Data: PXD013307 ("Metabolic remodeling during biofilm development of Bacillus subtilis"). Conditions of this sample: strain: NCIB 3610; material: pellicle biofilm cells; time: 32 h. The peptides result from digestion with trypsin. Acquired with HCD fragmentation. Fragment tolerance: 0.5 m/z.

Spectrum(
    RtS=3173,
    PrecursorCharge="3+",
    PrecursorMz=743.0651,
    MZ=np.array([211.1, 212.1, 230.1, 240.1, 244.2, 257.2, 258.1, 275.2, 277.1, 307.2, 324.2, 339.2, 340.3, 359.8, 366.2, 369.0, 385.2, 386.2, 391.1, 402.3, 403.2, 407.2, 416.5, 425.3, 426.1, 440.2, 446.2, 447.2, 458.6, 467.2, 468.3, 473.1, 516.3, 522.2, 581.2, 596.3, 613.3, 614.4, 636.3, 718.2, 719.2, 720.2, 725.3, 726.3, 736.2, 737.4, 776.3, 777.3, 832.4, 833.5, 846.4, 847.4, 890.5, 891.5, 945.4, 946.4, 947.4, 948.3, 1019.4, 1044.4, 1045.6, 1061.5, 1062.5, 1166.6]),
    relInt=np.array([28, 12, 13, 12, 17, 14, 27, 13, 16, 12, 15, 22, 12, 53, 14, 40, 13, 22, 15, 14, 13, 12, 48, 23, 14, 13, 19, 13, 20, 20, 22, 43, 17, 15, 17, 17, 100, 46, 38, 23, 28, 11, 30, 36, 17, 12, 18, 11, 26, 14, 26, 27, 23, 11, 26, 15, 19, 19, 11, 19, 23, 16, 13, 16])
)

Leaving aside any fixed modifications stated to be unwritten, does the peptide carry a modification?
No modification to report.

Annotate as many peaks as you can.
* 275.2 = y2 +QK
* 516.3 = y4 +LQ
* 613.3 = y5 +P
* 776.3 = y6 +Y
* 890.5 = y7 +N
* 1019.4 = y8 +E
* 1166.6 = y9 +F
* 258.1 = b2 +QE
* 736.2 = b6
* 369.0 = b6 2+
* 425.3 = b7 2+ +I
* 1061.5 = b9 +IV
* 726.3 = b12 2+ +FEN
* 257.2 = y2-H2O
* 385.2 = y3-H2O
* 386.2 = y3-NH3
* 240.1 = b2-H2O
* 467.2 = b4-NH3
* 581.2 = b5-H2O
* 832.4 = b7-NH3
* 230.1 = a2
* 614.4 = y5 M+1
* 777.3 = y6 M+1
* 833.5 = b7-NH3 M+1
* 891.5 = y7 M+1
* 1062.5 = b9 M+1

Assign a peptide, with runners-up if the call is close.
QELIDHIIVFENYPLQQK
Certainty: confident

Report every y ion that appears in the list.
y2, y4, y5, y6, y7, y8 and y9.

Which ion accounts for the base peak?
The annotation at m/z 613.3 is y5, which stands for the last 5 residues (PLQQK), charge 1+.